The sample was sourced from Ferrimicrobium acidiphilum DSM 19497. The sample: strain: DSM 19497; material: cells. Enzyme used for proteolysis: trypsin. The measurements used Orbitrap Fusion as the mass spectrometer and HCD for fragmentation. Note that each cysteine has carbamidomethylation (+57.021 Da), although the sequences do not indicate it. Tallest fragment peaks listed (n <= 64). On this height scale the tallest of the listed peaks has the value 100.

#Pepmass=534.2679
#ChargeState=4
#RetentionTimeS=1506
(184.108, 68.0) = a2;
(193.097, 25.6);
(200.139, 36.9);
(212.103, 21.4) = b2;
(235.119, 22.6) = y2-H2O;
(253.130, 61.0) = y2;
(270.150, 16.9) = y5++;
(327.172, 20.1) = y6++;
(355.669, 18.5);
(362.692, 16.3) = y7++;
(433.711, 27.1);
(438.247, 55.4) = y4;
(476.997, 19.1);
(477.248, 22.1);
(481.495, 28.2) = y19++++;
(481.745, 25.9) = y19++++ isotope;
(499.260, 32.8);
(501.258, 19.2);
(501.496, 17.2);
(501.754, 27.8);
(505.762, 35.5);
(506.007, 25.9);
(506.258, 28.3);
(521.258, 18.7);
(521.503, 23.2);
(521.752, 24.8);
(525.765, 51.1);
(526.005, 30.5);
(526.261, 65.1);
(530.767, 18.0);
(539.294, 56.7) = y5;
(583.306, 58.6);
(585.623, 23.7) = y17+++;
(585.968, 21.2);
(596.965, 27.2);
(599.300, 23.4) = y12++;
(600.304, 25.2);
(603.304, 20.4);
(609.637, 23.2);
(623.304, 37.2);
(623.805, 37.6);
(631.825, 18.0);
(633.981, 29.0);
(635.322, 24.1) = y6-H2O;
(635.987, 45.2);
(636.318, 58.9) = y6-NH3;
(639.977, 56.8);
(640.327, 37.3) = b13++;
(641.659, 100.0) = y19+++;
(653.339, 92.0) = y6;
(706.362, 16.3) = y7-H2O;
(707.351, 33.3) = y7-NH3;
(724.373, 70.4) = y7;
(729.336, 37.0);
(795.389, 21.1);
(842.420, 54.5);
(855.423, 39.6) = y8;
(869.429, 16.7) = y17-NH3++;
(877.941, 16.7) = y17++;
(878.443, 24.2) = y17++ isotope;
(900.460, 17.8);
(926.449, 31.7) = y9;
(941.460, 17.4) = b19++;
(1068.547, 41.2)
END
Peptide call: NPPAGSYHLGTIAMANTGKPH (prob. 99%)
Modifications: none | Elemental formula: C93H144N28O28S | Calculated monoisotopic mass: 2133.0426 Da | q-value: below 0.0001 | Source protein: Peptidyl-prolyl cis-trans isomerase (cypB, A0A0D8FTG1) | Taxon: Ferrimicrobium acidiphilum | Termini: one end was not made by the enzyme